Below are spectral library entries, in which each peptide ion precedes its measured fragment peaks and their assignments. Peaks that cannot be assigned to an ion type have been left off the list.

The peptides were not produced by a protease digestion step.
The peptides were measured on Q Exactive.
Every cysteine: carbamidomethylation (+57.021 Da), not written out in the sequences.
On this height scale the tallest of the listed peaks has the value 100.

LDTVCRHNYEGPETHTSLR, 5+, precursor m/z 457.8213
[155.0816,9%] "internal GP"
[171.0767,4%] "internal TS-H2O"
[175.1192,21%] "y(1)"
[189.0872,15%] "internal TS"
[199.0712,3%] "internal DT-H2O"
[199.1078,4%] "internal PE-CO"
[201.1235,14%] "a(2)"
[211.1192,3%] "internal TH-CO"
[217.0822,10%] "internal DT"
[227.1023,13%] "internal PE"
[229.1182,9%] "b(2)"
[239.1138,11%] "internal TH"
[250.1185,11%] "internal NY-CO"
[278.1134,3%] "internal NY"
[284.1241,12%] "internal EGP"
[298.1692,16%] "y(5)-H2O^2"
[307.1747,18%] "y(5)^2"
[310.1404,3%] "internal PET-H2O"
[314.1653,3%] "y(8)^3"
[328.1495,3%] "internal PET"
[348.6926,11%] "y(6)-H2O^2"
[357.6985,21%] "y(6)^2"
[375.2354,34%] "y(3)"
[385.1744,10%] "internal GPET"
[407.1563,4%] "internal NYE"
[413.2137,10%] "y(7)-H2O^2"
[422.2169,9%] "y(7)^2"
[470.7466,17%] "y(8)^2"
[476.2833,100%] "y(4)"
[490.2510,10%] "y(9)-H2O^2"
[499.2579,43%] "y(9)^2"
[554.7732,19%] "y(10)-H2O^2"
[563.7813,9%] "y(10)^2"
[568.2415,4%] "internal CRHN"
[595.3340,4%] "y(5)-H2O"
[613.3425,50%] "y(5)"
[619.6218,18%] "y(15)^3"
[652.6419,8%] "y(16)^3"
[696.3734,11%] "y(6)-H2O"
[714.3902,26%] "y(6)"
[825.4208,10%] "y(7)-H2O"
[843.4364,14%] "y(7)"
[940.4832,11%] "y(8)"
[979.5006,7%] "y(9)-H2O"
[997.5089,20%] "y(9)"
Confidence: secure, 99%

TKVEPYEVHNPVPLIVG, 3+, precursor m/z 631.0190
[169.1335,8%] "internal PV-CO"
[175.1079,55%] "y(2)"
[183.1494,28%] "internal PL-CO"
[197.1284,6%] "internal PV"
[211.1441,32%] "internal PL"
[212.1030,4%] "internal NP"
[227.1024,4%] "internal EP"
[230.1500,25%] "b(2)"
[233.1283,4%] "internal PY-CO"
[237.1344,3%] "internal VH"
[252.1095,7%] "internal HN"
[261.1232,4%] "internal PY"
[294.1810,5%] "internal PVP"
[311.1714,7%] "internal NPV"
[311.2077,7%] "b(3)-H2O"
[324.2281,10%] "internal PLI"
[329.2186,17%] "b(3)"
[351.1779,5%] "b(6)-NH3^2"
[390.1656,7%] "internal EPY"
[407.2649,4%] "internal PVPL"
[440.2511,6%] "b(4)-H2O"
[448.2303,8%] "internal VHNP"
[458.2613,24%] "b(4)"
[489.2362,4%] "internal VEPY"
[542.2737,6%] "b(9)^2"
[555.3130,3%] "b(5)"
[590.2914,4%] "b(10)-H2O^2"
[599.2990,64%] "b(10)^2"
[626.2891,4%] "internal PYEVH"
[638.8214,3%] "b(11)-H2O^2"
[647.8249,37%] "b(11)^2"
[688.3513,4%] "b(12)-H2O^2"
[697.3594,100%] "b(12)^2"
[740.3372,20%] "internal PYEVHN"
[745.8859,26%] "b(13)^2"
[793.4194,4%] "b(14)-H2O^2"
[802.4283,46%] "b(14)^2"
[847.4211,5%] "b(7)"
[849.9640,3%] "b(15)-H2O^2"
[858.9693,7%] "b(15)^2"
[946.4904,7%] "b(8)"
[1083.5453,8%] "b(9)"
[1180.5703,3%] "b(10)-NH3"
[1197.5909,21%] "b(10)"
[1294.6477,5%] "b(11)"
[1365.7139,4%] "a(12)"
[1393.7136,33%] "b(12)"
Confidence: secure, 99%

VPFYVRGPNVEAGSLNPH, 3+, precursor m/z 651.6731
[155.0818,3%] "internal GP"
[156.0770,53%] "y(1)"
[169.1337,25%] "a(2)"
[173.1285,2%] "internal SL-CO"
[197.1288,17%] "b(2)"
[201.1240,3%] "internal SL"
[217.1337,40%] "internal PF-CO"
[235.1191,53%] "y(2)-H2O"
[245.1286,31%] "internal PF"
[253.1297,100%] "y(2)"
[344.1965,3%] "b(3)"
[349.1611,3%] "y(3)-H2O"
[367.1728,4%] "y(3)"
[408.1928,9%] "internal PFY"
[479.2640,3%] "a(4)"
[507.2609,4%] "b(4)"
[515.7776,14%] "b(9)^2"
[567.2919,9%] "y(5)"
[618.6481,19%] "y(17)^3"
[624.3109,21%] "y(6)"
[695.3481,27%] "y(7)"
[723.8762,9%] "y(14)^2"
[796.8986,5%] "y(15)-NH3^2"
[805.4079,35%] "y(15)^2"
[824.3901,14%] "y(8)"
[869.9406,3%] "y(16)-H2O^2"
[870.4317,11%] "y(16)-NH3^2"
[878.9406,39%] "y(16)^2"
[918.9604,4%] "y(17)-NH3^2"
[927.4703,10%] "y(17)^2"
[1030.5509,8%] "b(9)"
Confidence: secure, 99%